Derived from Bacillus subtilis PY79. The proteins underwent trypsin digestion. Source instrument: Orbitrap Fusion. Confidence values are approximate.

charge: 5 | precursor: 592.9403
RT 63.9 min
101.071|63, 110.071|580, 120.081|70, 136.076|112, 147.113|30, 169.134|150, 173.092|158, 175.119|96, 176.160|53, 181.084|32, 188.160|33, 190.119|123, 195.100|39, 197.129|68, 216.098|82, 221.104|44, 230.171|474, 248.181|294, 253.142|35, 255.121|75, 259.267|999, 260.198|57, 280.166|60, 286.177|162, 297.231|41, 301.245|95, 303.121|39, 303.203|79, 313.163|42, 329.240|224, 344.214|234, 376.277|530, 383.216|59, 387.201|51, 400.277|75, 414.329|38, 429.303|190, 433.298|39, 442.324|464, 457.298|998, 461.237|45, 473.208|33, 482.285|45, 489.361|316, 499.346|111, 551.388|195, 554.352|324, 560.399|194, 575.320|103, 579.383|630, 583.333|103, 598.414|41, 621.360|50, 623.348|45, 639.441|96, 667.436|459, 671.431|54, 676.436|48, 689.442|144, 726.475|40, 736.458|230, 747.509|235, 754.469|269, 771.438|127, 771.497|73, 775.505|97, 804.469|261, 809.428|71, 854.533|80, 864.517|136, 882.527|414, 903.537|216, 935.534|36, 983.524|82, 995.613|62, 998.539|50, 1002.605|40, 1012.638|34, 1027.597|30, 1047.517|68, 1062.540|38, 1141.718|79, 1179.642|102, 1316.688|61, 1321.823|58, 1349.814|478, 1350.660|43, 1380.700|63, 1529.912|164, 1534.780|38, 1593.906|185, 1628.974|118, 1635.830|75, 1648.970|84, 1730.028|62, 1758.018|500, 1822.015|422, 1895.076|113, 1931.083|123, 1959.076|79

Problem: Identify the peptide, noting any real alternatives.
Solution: [TMT6plex]-VLHPVC[Carbamidomethyl]GK[TMT6plex]PM[Oxidation]VEHVVDEALK[TMT6plex]
Chance of being right: 99%

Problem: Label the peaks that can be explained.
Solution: imm. H (110.071), whole tag (230.171), a1 (301.245), b1 (329.240), y1 (376.277), a2 (414.329), b2 (442.324), int(PM[Oxidation]VE) (473.208), y2 (489.361), a3 (551.388), y3 (560.399), int(C[Carbamidomethyl]GK[TMT6plex]) (575.320), b3 (579.383), y4-H2O (671.431), b4 (676.436), y4 (689.442), a5 (747.509), int(PVC[Carbamidomethyl]GK[TMT6plex]) (771.438), b5 (775.505), y5 (804.469), y6 (903.537), b6 (935.534), y7 (1002.605), a8 (1321.823), b8 (1349.814), b10-CH4SO (1529.912), b10 (1593.906), b11-CH4SO (1628.974), b12-CH4SO (1758.018), b12 (1822.015), b13-CH4SO (1895.076), a13 (1931.083), b13 (1959.076)